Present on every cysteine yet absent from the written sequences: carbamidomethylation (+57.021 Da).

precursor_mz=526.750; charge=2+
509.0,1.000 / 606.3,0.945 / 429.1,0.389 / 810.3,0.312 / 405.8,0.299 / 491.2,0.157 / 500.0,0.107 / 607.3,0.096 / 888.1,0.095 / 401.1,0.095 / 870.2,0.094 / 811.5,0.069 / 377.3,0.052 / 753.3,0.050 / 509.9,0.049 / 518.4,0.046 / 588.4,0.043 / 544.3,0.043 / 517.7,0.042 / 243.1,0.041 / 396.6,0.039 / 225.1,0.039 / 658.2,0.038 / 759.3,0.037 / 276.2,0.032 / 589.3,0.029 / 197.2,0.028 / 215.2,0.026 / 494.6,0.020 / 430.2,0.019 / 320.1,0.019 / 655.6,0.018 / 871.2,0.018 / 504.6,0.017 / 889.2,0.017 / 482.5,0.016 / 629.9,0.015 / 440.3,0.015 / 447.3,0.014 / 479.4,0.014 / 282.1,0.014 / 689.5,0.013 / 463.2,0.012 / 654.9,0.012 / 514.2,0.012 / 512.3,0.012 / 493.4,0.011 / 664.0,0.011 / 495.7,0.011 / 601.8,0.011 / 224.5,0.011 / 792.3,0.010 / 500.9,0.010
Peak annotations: {"y2 +EK": 276.2, "y4 +NT": 491.2, "y5 +D": 606.3, "y6 +F": 753.3, "y7 +G": 810.3, "y7^2+": 405.8, "b2 +EI": 243.1, "y5-18": 588.4, "b2-18": 225.1, "b5-18": 544.3, "b6-18": 658.2, "b7-18": 759.3, "a2": 215.2, "precursor-18^2+": 517.7, "y5 iso1": 607.3, "y7 iso1": 811.5}
Peptide: EIGFDNTEK
Confidence: high, 99%
Molecular formula: C45H69N11O18
Bonds covered: 5 of 8
Order taken from the database: E1-I2, N6-T7, E8-K9

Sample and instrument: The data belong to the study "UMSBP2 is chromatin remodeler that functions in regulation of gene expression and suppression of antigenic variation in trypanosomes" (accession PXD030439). Origin (species): Trypanosoma brucei. Recorded for this sample: material: cell lysate; treatment: affinity pull-down with TbUMSBP2 bait; extract: high-salt eluate, SDS-PAGE gel band, tryptic digest. Peptides were produced with trypsin as the protease. Tandem mass spectra were obtained on LTQ Orbitrap by means of CID fragmentation. Fragment masses are of low resolution, good to about 0.5 m/z.